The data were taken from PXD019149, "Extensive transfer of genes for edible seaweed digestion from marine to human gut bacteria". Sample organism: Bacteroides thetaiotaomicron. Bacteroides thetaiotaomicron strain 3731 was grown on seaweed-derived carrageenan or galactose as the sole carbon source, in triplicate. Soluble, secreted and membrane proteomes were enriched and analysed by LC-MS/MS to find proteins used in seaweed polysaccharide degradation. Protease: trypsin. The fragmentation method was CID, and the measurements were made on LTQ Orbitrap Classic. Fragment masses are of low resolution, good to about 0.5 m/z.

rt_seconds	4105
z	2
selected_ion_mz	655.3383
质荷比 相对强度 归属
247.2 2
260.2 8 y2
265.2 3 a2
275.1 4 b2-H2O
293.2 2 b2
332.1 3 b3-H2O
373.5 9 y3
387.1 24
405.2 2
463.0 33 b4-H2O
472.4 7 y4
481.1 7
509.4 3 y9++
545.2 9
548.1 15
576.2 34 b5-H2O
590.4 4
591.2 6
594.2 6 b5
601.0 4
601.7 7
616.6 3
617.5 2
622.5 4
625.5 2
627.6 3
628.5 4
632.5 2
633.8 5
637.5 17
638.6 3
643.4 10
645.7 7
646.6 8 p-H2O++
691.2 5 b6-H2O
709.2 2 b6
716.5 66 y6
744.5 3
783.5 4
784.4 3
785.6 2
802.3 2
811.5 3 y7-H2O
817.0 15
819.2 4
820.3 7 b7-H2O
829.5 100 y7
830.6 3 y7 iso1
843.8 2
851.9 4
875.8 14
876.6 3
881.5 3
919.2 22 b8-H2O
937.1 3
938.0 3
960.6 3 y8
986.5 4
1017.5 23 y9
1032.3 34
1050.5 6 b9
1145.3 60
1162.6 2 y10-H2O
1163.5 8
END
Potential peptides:
- EYGMIDEVLIK (prob. 0.99)
Modifications: none; Calculated mass: 1308.6635 Da; Precursor mass error: -1.1 ppm; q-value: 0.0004; Order taken from the database: E1-Y2, I10-K11